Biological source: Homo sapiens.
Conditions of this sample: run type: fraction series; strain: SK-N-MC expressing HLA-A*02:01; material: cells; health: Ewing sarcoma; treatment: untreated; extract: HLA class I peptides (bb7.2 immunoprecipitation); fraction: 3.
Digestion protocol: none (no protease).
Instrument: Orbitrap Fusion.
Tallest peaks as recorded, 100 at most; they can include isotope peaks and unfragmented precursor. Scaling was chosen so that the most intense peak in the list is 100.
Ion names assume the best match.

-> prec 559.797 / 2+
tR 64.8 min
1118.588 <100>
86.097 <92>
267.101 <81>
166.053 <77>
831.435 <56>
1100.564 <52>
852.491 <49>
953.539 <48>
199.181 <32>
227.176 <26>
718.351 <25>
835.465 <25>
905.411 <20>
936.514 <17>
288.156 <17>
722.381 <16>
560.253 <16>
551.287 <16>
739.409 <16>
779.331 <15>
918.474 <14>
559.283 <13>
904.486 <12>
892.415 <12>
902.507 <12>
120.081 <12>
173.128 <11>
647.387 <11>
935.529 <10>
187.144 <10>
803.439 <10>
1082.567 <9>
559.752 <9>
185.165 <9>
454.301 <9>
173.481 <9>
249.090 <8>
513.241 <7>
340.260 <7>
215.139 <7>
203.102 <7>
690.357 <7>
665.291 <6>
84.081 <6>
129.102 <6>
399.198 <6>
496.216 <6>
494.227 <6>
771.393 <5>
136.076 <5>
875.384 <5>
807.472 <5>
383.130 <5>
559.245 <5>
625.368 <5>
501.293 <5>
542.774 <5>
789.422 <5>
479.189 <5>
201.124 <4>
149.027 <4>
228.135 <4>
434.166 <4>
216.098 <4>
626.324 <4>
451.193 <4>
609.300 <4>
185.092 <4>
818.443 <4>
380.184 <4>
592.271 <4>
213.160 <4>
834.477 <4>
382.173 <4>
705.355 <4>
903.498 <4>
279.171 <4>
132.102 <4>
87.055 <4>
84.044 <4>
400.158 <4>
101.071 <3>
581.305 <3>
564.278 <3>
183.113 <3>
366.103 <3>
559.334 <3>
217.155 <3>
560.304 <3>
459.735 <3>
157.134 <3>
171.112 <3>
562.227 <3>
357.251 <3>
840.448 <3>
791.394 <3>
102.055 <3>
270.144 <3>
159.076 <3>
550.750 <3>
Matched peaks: 1118.59: p | 86.10: imm. L/I | 267.10: y2 | 166.05: y1 | 852.49: b8 | 953.54: b9 | 199.18: a2 | 227.18: b2 | 835.47: b8-NH3 | 936.51: b9-NH3 | 722.38: b7-NH3 | 551.29: p-NH3++ | 739.41: b7 | 779.33: y7 | 892.42: y8 | 935.53: b9-H2O | 187.14: int(IT-CO) | 454.30: b4 | 249.09: y2-H2O | 340.26: b3 | 215.14: int(IT) | 203.10: y2-CH4SO | 665.29: y6 | 399.20: int(LNGN) | 494.23: y4 | 875.38: y8-NH3 | 625.37: b6 | 228.14: int(LN) | 380.18: y3 | 834.48: b8-H2O | 87.06: imm. N | 400.16: int(NGNN) | 102.06: y1-CH4SO
Candidate sequences:
1. ILLNGNNITM[Oxidation], probability 0.99
Modifications: oxidation on M10 | Monoisotopic mass: 1117.5801 Da | Share of listed intensity explained: 58% | Bonds covered: 7 of 9 | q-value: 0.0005 | Observed mass: 1117.579 Da